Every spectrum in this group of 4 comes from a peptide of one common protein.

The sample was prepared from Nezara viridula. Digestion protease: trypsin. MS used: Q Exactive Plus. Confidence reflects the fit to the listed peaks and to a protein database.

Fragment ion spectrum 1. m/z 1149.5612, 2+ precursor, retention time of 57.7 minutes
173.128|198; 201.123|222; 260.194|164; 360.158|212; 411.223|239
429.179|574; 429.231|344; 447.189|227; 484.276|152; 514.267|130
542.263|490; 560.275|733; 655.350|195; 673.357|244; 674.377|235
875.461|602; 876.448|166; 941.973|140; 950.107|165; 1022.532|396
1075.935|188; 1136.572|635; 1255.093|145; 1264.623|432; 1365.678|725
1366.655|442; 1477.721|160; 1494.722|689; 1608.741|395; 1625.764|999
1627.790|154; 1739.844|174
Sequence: SLIDMIMETQNFSNSNNVIK (99%)
Matched peaks:
m/z 173.13: a2
m/z 201.12: b2
m/z 260.19: y2
m/z 360.16: IDM internal
m/z 411.22: b4-H2O
m/z 429.23: b4
m/z 542.26: b5-H2O
m/z 560.28: b5
m/z 655.35: b6-H2O
m/z 673.36: b6
m/z 674.38: y6
m/z 875.46: y8
m/z 1022.53: y9
m/z 1136.57: y10
m/z 1264.62: y11
m/z 1365.68: y12
m/z 1494.72: y13
m/z 1608.74: y14-NH3
m/z 1625.76: y14

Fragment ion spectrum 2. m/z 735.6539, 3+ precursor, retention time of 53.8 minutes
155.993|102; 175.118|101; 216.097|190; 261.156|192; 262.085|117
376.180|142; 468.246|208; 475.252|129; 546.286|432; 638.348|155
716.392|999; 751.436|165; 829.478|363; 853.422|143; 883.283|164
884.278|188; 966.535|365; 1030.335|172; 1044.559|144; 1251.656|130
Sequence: TC(cam)QSMC(cam)DFMSQLGIAVDGGK (99%)
Matched peaks:
m/z 216.10: QS internal
m/z 261.16: y3
m/z 262.09: b2
m/z 376.18: y4
m/z 475.25: y5
m/z 546.29: y6
m/z 716.39: y8
m/z 829.48: y9
m/z 883.28: b7
m/z 1030.34: b8
m/z 1044.56: y11

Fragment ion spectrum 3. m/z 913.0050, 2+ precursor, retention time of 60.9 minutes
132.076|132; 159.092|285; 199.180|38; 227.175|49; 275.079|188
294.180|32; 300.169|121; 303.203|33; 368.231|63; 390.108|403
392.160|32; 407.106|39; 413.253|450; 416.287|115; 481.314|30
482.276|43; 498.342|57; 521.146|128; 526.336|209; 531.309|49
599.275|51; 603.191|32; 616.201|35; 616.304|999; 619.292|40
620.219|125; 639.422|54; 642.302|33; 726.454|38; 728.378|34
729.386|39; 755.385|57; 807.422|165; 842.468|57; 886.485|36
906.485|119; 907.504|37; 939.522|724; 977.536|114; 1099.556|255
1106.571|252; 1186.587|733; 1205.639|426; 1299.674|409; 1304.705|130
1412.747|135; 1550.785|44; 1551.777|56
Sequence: LLWLLSC(cam)PLIPENTR (99%)
Matched peaks:
m/z 159.09: Imm-W
m/z 199.18: a2
m/z 227.18: b2
m/z 300.17: LW internal
m/z 413.25: b3
m/z 498.34: a4
m/z 526.34: b4
m/z 599.28: y5-NH3
m/z 616.30: y5
m/z 639.42: b5
m/z 726.45: b6
m/z 729.39: y6
m/z 842.47: y7
m/z 886.49: b7
m/z 939.52: y8
m/z 1099.56: y9
m/z 1186.59: y10
m/z 1299.67: y11
m/z 1412.75: y12
Probably mixed in: NC(cam)DMVVEAVFEDLGVK, 2+, precursor 912.93. Ions: b2 275.08, y3 303.20, b3 390.11, y4 416.29, b4 521.15, y5 531.31, b5 620.22, y7 807.42, y8 906.49, y10 1106.57, y11 1205.64, y12 1304.71

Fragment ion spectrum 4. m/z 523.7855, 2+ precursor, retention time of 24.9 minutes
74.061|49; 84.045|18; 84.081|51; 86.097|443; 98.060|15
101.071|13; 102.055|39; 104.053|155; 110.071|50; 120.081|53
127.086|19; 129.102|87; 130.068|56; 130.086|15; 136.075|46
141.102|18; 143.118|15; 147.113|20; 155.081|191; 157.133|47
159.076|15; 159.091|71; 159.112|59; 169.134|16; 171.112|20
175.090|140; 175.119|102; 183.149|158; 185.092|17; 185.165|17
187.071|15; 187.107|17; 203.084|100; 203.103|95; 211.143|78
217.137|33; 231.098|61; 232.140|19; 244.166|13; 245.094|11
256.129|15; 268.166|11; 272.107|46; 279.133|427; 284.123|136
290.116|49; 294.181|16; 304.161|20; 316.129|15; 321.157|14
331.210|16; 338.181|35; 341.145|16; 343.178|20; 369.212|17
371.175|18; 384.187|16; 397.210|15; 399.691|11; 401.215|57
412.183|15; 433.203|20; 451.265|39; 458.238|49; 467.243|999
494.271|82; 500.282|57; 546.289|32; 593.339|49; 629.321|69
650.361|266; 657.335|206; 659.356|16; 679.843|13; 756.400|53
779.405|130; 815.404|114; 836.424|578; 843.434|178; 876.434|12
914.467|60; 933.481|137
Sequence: LPGEGAALYR (99%)
Matched peaks:
m/z 84.05: Imm-E-H2O
m/z 86.10: Imm-L/I
m/z 102.06: Imm-E
m/z 127.09: PG-CO internal
m/z 136.08: Imm-Y
m/z 155.08: PG internal
m/z 159.08: GE-CO internal
m/z 175.12: y1
m/z 183.15: a2
m/z 187.07: GE internal
m/z 211.14: b2
m/z 268.17: b3
m/z 284.12: PGE internal
m/z 321.16: y2-NH3
m/z 338.18: y2
m/z 341.15: PGEG internal
m/z 369.21: a4
m/z 397.21: b4
m/z 412.18: PGEGA internal
m/z 451.27: y3
m/z 458.24: y9-H2O 2+
m/z 467.24: y9 2+
m/z 593.34: y5
m/z 650.36: y6
m/z 779.41: y7
m/z 836.42: y8
m/z 933.48: y9
Probably mixed in: MASVYYVGR, 2+, precursor 523.26. Ions: b2 203.08, y2 232.14, b3 290.12, y3 331.21, y4 494.27, y5 657.34, y6 756.40, y7 843.43, y8 914.47

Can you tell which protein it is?
Phosphoribosylformylglycinamidine synthase (NEZAVI_LOCUS4577, A0A9P0E857).

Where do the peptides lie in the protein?
LLWLLSCPLIPENTR (56-70), SLIDMIMETQNFSNSNNVIK (247-266), LPGEGAALYR (770-779), TCQSMCDFMSQLGIAVDGGK (780-799).

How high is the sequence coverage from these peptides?
Residue count: 65 covered of 1330 total (5%).